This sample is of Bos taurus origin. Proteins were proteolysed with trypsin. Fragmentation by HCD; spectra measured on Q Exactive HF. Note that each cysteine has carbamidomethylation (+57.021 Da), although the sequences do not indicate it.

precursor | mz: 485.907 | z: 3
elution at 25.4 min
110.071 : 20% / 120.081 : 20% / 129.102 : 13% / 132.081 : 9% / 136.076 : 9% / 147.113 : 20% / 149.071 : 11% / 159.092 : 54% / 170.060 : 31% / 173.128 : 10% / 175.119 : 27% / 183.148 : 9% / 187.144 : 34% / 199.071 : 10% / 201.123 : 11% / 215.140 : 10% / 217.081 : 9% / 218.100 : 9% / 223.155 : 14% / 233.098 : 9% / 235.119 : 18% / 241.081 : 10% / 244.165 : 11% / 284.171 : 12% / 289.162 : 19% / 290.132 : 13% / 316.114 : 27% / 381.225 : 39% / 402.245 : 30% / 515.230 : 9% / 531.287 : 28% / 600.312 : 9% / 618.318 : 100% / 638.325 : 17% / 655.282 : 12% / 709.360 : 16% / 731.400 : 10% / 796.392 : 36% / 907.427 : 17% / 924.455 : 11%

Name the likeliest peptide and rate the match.
WMTIQSAEQPHK (near certain)

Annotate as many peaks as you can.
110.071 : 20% Imm-H / 120.081 : 20% n/a / 129.102 : 13% y1-H2O / 132.081 : 9% n/a / 136.076 : 9% n/a / 147.113 : 20% y1 / 149.071 : 11% n/a / 159.092 : 54% Imm-W / 170.060 : 31% n/a / 173.128 : 10% n/a / 175.119 : 27% n/a / 183.148 : 9% n/a / 187.144 : 34% n/a / 199.071 : 10% n/a / 201.123 : 11% n/a / 215.140 : 10% n/a / 217.081 : 9% n/a / 218.100 : 9% n/a / 223.155 : 14% n/a / 233.098 : 9% n/a / 235.119 : 18% n/a / 241.081 : 10% n/a / 244.165 : 11% n/a / 284.171 : 12% y2 / 289.162 : 19% n/a / 290.132 : 13% a2 / 316.114 : 27% n/a / 381.225 : 39% y3 / 402.245 : 30% n/a / 515.230 : 9% n/a / 531.287 : 28% n/a / 600.312 : 9% n/a / 618.318 : 100% n/a / 638.325 : 17% y5 / 655.282 : 12% n/a / 709.360 : 16% y6 / 731.400 : 10% n/a / 796.392 : 36% y7 / 907.427 : 17% y8-NH3 / 924.455 : 11% y8